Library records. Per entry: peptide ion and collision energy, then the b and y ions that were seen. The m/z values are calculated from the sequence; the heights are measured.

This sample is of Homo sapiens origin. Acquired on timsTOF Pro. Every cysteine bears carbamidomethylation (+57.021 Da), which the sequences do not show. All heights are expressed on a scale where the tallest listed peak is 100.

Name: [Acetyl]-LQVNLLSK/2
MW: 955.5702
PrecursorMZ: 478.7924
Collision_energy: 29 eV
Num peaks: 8
234.145 89 y2+
284.160 91 b2+
347.229 83 y3+
460.313 53 y4+
497.272 100 b4+
574.356 86 y5+
610.356 28 b5+
673.424 92 y6+

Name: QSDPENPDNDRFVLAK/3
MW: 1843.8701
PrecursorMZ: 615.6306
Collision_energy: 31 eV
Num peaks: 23
218.150 27 y2+
331.125 33 b3+
331.234 38 y3+
367.240 11 y6++
424.753 31 y7++
428.178 23 b4+
430.302 22 y4+
481.775 33 y8++
577.371 6 y5+
587.814 95 y10++
644.836 91 y11++
671.263 21 b6+
709.357 38 y12++
733.472 17 y6+
757.829 23 b13++
757.884 100 y13++
815.397 27 y14++
848.499 25 y7+
858.913 49 y15++
962.542 21 y8+
1077.569 12 y9+
1174.621 31 y10+
1288.664 20 y11+

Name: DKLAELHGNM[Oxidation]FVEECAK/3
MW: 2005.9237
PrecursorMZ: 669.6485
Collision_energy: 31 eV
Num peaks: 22
357.213 44 b3+
378.181 49 y3+
428.250 50 b4+
489.754 38 b9++
507.223 68 y4+
557.293 25 b5+
563.271 43 b10++
636.266 34 y5+
669.284 45 y11++
670.377 9 b6+
686.340 44 b12++
725.826 28 y12++
735.334 28 y6+
790.348 29 y13++
825.866 100 y14++
864.457 55 b8+
882.403 57 y7+
882.408 35 y15++
895.398 33 b15++
1143.481 28 y9+
1200.502 35 y10+
1337.561 24 y11+

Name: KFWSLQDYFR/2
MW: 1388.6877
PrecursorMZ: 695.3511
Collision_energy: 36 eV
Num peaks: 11
276.171 29 b2+
322.187 51 y2+
485.251 28 y3+
600.278 20 y4+
662.366 52 b5+
728.336 100 y5+
841.420 49 y6+
905.452 22 b7+
928.452 77 y7+
1114.532 24 y8+
1261.600 32 y9+

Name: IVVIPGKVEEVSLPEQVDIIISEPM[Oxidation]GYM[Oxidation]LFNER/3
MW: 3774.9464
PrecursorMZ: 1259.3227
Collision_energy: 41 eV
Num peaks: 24
418.204 86 y3+
425.312 39 b4+
645.286 79 y10++
678.357 55 y5+
806.550 73 b8+
809.866 84 y13++
825.392 64 y6+
909.025 66 b17++
966.538 71 b18++
1045.477 79 y8+
1079.622 44 b20++
1094.027 69 y18++
1136.164 86 b21++
1163.703 62 b11+
1179.680 100 b22++
1207.074 83 y20++
1244.201 50 b23++
1263.616 84 y21++
1289.565 32 y10+
1418.608 29 y11+
1505.640 30 y12+
1549.806 35 b28++
1618.724 12 y13+
1676.328 64 y29++

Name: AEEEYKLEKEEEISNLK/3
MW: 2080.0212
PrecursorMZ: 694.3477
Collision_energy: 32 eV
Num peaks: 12
330.130 65 b3+
459.172 32 b4+
574.356 94 y5+
609.814 61 y10++
625.301 92 b10++
666.356 35 y11++
703.398 28 y6+
730.404 92 y12++
754.344 86 b12++
811.935 100 y13++
911.423 54 b15++
940.978 45 y15++

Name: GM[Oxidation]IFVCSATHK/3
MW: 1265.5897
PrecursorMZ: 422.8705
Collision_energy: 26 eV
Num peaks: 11
284.172 34 y2+
318.148 40 b3+
352.163 45 y6++
385.219 29 y3+
456.257 100 y4+
465.217 44 b4+
475.232 31 y8++
543.289 79 y5+
703.319 89 y6+
802.388 46 y7+
949.456 13 y8+

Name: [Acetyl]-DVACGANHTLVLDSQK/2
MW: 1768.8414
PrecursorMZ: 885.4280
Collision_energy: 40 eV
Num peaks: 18
257.113 99 b2+
328.150 65 b3+
362.203 65 y3+
477.230 72 y4+
590.314 100 y5+
689.383 58 y6+
730.282 54 b7+
802.467 12 y7+
867.341 43 b8+
903.515 30 y8+
968.389 44 b9+
1040.573 31 y9+
1081.473 44 b10+
1180.542 15 b11+
1225.654 75 y11+
1282.675 12 y12+
1408.653 69 b13+
1623.743 69 b15+

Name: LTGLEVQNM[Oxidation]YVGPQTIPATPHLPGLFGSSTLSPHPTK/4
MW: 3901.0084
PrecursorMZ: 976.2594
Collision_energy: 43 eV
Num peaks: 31
248.160 47 y2+
345.213 45 y3+
385.245 42 b4+
482.272 58 y4+
514.287 23 b5+
527.780 76 y10++
579.325 19 y5+
613.356 42 b6+
666.357 41 y6+
741.414 32 b7+
779.441 12 y7+
819.946 59 y16++
855.457 62 b8+
880.489 38 y8+
937.002 89 y18++
967.521 33 y9+
1002.492 27 b9+
1023.044 26 y20++
1071.571 100 y21++
1111.574 32 y11+
1128.113 54 y22++
1132.573 10 b21++
1165.556 27 b10+
1178.637 70 y23++
1264.624 47 b11+
1291.192 98 y25++
1319.703 9 y26++
1321.646 20 b12+
1371.727 21 y13+
1424.739 49 b27++
1525.801 39 y15+

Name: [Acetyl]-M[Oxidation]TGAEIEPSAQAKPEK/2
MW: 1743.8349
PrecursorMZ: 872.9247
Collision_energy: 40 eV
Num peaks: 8
373.208 83 y3+
548.202 53 b5+
572.340 100 y5+
661.286 82 b6+
955.521 62 y9+
1084.563 49 y10+
1173.509 18 b11+
1197.647 46 y11+

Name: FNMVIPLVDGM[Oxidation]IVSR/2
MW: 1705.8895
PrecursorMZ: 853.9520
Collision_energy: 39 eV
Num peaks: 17
262.119 59 b2+
262.151 8 y2+
361.219 18 y3+
393.159 79 b3+
492.228 100 b4+
605.312 32 b5+
678.360 30 y6+
702.364 15 b6+
793.387 19 y7+
815.448 15 b7+
892.456 43 y8+
914.517 3 b8+
1005.540 17 y9+
1086.565 3 b10+
1102.593 58 y10+
1215.677 7 y11+
1314.745 4 y12+

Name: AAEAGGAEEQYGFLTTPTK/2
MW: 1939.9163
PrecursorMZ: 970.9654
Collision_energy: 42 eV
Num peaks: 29
248.160 9 y2+
272.124 37 b3+
343.161 21 b4+
345.213 100 y3+
400.183 20 b5+
446.261 52 y4+
457.204 34 b6+
528.241 49 b7+
547.309 57 y5+
657.284 34 b8+
660.393 44 y6+
786.326 26 b9+
807.461 15 y7+
864.483 58 y8+
914.385 21 b10+
1027.546 32 y9+
1077.448 19 b11+
1134.470 4 b12+
1155.604 16 y10+
1281.538 4 b13+
1284.647 20 y11+
1394.622 5 b14+
1413.690 13 y12+
1484.727 4 y13+
1495.670 2 b15+
1541.748 4 y14+
1596.718 1 b16+
1598.770 7 y15+
1669.807 2 y16+

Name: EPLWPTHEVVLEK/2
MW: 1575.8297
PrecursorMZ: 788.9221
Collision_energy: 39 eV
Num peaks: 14
276.155 82 y2+
340.187 90 b3+
389.239 100 y3+
488.308 65 y4+
526.266 73 b4+
587.376 46 y5+
716.419 54 y6+
861.425 76 b7+
954.525 43 y8+
990.468 15 b8+
1051.578 81 y9+
1188.605 70 b10+
1237.658 48 y10+
1430.731 56 b12+